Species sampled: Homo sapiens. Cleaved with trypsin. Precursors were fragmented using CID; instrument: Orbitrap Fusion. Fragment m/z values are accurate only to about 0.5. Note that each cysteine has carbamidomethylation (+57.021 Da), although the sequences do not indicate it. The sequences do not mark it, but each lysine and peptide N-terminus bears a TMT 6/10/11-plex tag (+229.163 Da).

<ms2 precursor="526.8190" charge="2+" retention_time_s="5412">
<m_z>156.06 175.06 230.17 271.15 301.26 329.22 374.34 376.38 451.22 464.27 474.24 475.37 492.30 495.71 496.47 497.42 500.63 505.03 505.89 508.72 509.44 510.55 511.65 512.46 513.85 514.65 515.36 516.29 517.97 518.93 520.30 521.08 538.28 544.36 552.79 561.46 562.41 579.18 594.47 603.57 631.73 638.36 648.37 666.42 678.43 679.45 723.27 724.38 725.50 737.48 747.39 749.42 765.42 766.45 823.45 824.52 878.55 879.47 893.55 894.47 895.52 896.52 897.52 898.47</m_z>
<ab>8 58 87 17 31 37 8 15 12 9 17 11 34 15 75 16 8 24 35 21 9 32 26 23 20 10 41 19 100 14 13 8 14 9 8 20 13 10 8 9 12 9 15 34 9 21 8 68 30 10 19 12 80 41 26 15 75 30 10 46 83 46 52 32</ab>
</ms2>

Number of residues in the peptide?
Peptide length = 7 residues.

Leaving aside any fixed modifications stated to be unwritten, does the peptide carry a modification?
No, none to report.

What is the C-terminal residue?
Arginine (R).

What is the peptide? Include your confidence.
- VYSSVLR (almost certain)

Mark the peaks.
y1 +R	175.06
y6	724.38
b1 +V	329.22
b2 +Y	492.30
b3 +S	579.18
b4 +S	666.42
b5 +V	765.42
b6 +L	878.55
y2-NH3	271.15
b4-H2O	648.37
b5-H2O	747.39
a1	301.26
a2	464.27
a4	638.36
b2-H2O or y4	474.24
y5 or b3-H2O	561.46
precursor-H2O^2	517.97
y6 M+1	725.50
b5 M+1	766.45
b6 M+1	879.47

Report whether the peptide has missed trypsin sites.
No, none.

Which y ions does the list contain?
y1 and y6.

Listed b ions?
b1, b2, b3, b4, b5 and b6.

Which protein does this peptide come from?
Vacuolar fusion protein CCZ1 homolog (CCZ1, P86791), residues 133 to 139.